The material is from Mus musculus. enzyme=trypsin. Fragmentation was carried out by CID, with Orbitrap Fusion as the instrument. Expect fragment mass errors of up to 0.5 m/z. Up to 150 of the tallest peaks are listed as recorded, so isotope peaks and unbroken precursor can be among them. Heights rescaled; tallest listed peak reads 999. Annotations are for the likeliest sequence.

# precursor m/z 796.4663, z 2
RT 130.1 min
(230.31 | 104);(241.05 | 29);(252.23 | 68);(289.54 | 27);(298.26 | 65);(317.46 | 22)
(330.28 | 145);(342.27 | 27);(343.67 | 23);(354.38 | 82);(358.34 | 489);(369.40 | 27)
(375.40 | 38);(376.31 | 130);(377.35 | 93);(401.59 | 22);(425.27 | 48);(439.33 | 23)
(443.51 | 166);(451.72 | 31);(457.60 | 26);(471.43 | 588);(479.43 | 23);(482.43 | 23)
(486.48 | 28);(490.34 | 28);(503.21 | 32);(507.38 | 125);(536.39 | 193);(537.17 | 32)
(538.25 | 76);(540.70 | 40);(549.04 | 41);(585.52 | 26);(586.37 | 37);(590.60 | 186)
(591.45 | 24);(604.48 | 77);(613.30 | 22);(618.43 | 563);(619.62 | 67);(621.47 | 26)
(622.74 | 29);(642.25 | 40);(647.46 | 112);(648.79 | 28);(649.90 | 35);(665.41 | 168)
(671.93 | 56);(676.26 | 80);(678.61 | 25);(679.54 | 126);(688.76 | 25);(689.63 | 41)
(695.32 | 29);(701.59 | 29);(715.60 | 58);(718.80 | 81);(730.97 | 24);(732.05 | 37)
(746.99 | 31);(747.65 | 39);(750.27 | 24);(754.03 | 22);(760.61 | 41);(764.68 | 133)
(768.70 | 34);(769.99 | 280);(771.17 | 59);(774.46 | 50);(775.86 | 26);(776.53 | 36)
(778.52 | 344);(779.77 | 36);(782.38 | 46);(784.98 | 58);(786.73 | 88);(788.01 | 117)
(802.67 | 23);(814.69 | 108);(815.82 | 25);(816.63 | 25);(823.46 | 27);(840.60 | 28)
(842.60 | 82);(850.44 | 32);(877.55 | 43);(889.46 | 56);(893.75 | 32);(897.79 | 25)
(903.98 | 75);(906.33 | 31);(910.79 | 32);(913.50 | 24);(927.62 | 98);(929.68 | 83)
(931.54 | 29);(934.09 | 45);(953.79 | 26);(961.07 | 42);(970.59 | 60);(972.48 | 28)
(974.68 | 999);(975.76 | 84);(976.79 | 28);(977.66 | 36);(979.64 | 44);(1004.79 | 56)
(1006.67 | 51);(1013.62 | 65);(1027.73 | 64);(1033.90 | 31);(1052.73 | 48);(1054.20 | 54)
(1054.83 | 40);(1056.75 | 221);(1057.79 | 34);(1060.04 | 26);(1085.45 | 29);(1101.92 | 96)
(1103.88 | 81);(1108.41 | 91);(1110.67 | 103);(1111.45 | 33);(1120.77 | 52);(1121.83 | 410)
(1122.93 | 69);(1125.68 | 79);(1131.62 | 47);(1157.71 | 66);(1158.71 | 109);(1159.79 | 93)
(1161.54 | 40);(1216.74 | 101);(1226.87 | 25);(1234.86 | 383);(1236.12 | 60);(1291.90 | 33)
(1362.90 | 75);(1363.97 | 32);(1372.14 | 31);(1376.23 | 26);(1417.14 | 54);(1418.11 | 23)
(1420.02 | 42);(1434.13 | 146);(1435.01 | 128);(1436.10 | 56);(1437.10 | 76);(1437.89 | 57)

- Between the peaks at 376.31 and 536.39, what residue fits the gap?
  Gap: 160.08 | Match: cysteine (C) with carbamidomethylation | Residue mass: 160.03

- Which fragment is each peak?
  376.31,y(1)
536.39,y(2)
665.41,y(3)
778.52,y(4)
877.55,y(5)
974.68,y(6)
1121.83,y(7)
1234.86,y(8)
358.34,b(1)
471.43,b(2)
618.43,b(3)
715.60,b(4)
814.69,b(5)
927.62,b(6)
1056.75,b(7)
1216.74,b(8)
647.46,y(3)-H2O
760.61,y(4)-H2O
330.28,a(1)
443.51,a(2)
590.60,a(3)
619.62,b(3) M+1
815.82,b(5) M+1
975.76,y(6) M+1
1057.79,b(7) M+1
1122.93,y(7) M+1

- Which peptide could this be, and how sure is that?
  #1 (tmt)-QIFPVLEC(cam)K(tmt) (confidence 99%)

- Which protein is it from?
  ATP-dependent RNA helicase SUPV3L1, mitochondrial (Supv3l1, Q80YD1), residues 168 to 176.

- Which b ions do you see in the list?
  b1, b2, b3, b4, b5, b6, b7 and b8.

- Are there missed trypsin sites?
  None.